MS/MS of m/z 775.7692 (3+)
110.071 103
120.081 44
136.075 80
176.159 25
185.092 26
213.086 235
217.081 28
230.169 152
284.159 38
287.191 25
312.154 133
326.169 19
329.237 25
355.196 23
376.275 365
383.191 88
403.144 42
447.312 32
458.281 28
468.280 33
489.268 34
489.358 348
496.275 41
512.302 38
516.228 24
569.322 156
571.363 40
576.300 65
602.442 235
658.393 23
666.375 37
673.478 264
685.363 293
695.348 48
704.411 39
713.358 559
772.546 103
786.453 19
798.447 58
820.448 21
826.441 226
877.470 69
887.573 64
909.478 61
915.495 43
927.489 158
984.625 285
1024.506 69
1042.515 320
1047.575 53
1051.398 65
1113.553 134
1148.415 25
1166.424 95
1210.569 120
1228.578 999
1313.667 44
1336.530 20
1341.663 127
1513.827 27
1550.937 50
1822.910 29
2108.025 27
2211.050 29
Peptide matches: {"[+229.1629]-VC[+57.0215]SHLTDADLPDVALLK[+229.1629]": "99%"}
Modified residues: a TMT 6/10/11-plex tag on the N-terminus, carbamidomethylation on C2 and a TMT 6/10/11-plex tag on K17 | Precursor mass error: +1.8 ppm | Explained intensity: 82% | Organism: Nematostella vectensis
Matched peaks: 110.07 = immonium H | 185.09 = internal PD-CO | 213.09 = internal PD | 217.08 = internal TD | 230.17 = intact tag | 312.15 = internal PDV | 326.17 = internal DLP | 329.24 = b1 | 376.28 = y1 | 383.19 = internal PDVA | 403.14 = internal TDAD | 489.27 = b2 | 489.36 = y2 | 496.28 = internal PDVAL | 576.30 = b3 | 602.44 = y3 | 673.48 = y4 | 685.36 = a4 | 695.35 = b4-H2O | 713.36 = b4 | 772.55 = y5 | 798.45 = a5 | 826.44 = b5 | 887.57 = y6 | 909.48 = b6-H2O | 927.49 = b6 | 984.63 = y7 | 1024.51 = b7-H2O | 1042.52 = b7 | 1113.55 = b8 | 1210.57 = b9-H2O | 1228.58 = b9 | 1313.67 = a10 | 1341.66 = b10

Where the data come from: Sampled organism(s): Nematostella vectensis. Conditions of this sample: material: decellularized mesoglea (extracellular matrix). Protein cleavage by trypsin. What were the spectra measured on? Q Exactive.